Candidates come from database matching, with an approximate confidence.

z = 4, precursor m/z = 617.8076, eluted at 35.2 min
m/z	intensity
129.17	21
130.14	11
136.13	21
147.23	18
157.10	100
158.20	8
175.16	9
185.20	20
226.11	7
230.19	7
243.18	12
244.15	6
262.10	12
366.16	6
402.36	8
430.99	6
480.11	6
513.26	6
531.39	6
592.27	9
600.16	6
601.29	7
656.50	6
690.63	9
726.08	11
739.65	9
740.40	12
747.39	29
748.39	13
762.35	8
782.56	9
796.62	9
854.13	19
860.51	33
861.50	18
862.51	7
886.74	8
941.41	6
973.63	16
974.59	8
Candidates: {"AISDYM(+15.99)KDNAQNQLLESERVK": 0.90}
Modifications: oxidation on M6
Calculated mass: 2467.2013 Da
Error: -0.0 ppm
Share of listed intensity explained: 56%
Backbone bonds with an ion: 8 of 20
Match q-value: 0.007
Source protein: Gliding motility protein GldO (BB050_00766, A0A1G5KDD9)
Residues: 296-316
Measured neutral mass: 2467.201 Da
Order not fixed by the main ion series: A1-I2, S3-M6, K7-Q13, E16-S17, R19-V20
Explained peaks: 147.23 y1, 402.36 y3, 531.39 y4, 747.39 y6, 860.51 y7, 430.99 y7^2, 973.63 y8, 886.74 y15^2, 762.35 y19^3, 185.20 b2, 129.17 y1-18, 157.10 a2, 136.13 imm. Y, 974.59 y8 13C

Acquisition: Taxon: Flavobacterium sp. 316. Digest: trypsin. Measured on Orbitrap Fusion ETD. Fragment tolerance: 0.5 m/z.